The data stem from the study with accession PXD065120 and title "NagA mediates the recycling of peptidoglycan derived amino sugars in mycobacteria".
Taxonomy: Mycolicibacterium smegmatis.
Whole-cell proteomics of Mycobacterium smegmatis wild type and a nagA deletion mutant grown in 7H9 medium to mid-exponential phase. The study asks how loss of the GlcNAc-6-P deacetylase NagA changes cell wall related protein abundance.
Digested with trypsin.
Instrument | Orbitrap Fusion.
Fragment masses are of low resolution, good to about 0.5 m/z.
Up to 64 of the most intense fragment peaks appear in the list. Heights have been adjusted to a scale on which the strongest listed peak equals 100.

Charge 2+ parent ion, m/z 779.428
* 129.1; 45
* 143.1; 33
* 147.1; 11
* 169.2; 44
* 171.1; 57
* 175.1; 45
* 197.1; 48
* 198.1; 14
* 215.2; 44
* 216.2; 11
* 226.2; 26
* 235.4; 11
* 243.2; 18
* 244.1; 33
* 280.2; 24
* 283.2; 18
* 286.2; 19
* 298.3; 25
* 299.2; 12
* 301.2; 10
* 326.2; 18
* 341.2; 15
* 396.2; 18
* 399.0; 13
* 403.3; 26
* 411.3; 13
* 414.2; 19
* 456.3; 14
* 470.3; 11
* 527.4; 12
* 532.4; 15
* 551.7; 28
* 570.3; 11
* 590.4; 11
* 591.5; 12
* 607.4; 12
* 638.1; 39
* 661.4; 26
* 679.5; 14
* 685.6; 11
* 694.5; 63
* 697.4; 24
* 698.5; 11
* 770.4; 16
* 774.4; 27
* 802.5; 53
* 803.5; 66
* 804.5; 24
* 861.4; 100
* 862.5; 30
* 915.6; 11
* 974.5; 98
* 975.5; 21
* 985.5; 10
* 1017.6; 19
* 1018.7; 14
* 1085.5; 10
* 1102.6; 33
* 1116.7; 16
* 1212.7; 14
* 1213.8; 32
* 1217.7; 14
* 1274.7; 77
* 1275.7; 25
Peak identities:
175.1 y1
403.3 y3
532.4 y4
661.4 y5
774.4 y6
861.4 y7
974.5 y8
1102.6 y9
1217.7 y10
1274.7 y11
638.1 y11^2
694.5 y12^2
171.1 b2
341.2 b4
456.3 b5
697.4 b7
679.5 b7-H2O
143.1 a2
770.4 prec-H2O^2
698.5 b7 M+1
862.5 y7 M+1
975.5 y8 M+1
1275.7 y11 M+1
Sequence: GLIGDKLSLEELDR (prob. 99%)
Modifications: none | Theoretical neutral mass: 1556.8410 Da | Matched intensity: 49% | Protein: Fumarate hydratase class II (fumC, A0R2U8) | Protein positions: 441-454 | Organism: Mycolicibacterium smegmatis | Neutral mass: 1556.841 Da